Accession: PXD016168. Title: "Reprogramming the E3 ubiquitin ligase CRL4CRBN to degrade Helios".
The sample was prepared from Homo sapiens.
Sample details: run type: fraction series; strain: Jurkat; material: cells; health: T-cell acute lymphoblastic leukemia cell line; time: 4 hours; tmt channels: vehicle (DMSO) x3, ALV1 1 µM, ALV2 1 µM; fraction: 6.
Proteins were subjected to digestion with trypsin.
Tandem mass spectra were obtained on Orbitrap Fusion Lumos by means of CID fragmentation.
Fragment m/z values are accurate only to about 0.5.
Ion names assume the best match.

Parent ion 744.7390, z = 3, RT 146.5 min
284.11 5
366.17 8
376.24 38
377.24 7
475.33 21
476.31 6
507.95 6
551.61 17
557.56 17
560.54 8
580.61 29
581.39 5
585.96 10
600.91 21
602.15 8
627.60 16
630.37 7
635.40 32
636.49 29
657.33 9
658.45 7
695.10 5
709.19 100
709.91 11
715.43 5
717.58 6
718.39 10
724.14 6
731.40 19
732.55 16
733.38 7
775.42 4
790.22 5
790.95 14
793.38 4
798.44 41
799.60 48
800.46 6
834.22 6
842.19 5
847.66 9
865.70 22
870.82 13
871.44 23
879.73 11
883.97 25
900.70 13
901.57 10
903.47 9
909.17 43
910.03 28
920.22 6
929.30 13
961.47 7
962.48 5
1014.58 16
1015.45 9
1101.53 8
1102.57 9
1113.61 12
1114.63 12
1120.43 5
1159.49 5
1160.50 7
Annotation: 376.24 y1, 475.33 y2, 635.40 y3, 798.44 y4, 961.47 y5, 630.37 b4, 731.40 b5, 1014.58 b8, 507.95 b8(2+), 1113.61 b9, 557.56 b9(2+), 585.96 b10(2+), 718.39 b12(2+), 799.60 b13(2+), 879.73 b14(2+), 929.30 b15(2+), 1101.53 y7-H2O, 1102.57 y7-NH3, 600.91 y8-H2O(2+), 709.19 b12-H2O(2+), 377.24 y1+i, 476.31 y2+i, 962.48 y5+i, 1015.45 b8+i
Sequence: [TMT6plex]-ISSITPADVGTYYC[Carbamidomethyl]VK[TMT6plex]
Chance of being right: 0.99
Runners-up: none
Modifications: a TMT 6/10/11-plex tag on the N-terminus, carbamidomethylation on C14 and a TMT 6/10/11-plex tag on K16; Molecular formula: C95[13C]8H164N20[15N]2O30S; Mass error: +1.7 ppm; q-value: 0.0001; From protein: Signal-regulatory protein gamma (SIRPG, Q9P1W8); Residues: 106-121; Species: Homo sapiens; Observed mass: 2231.195 Da; Residues whose order the peaks leave open: I1-I4, P6-D8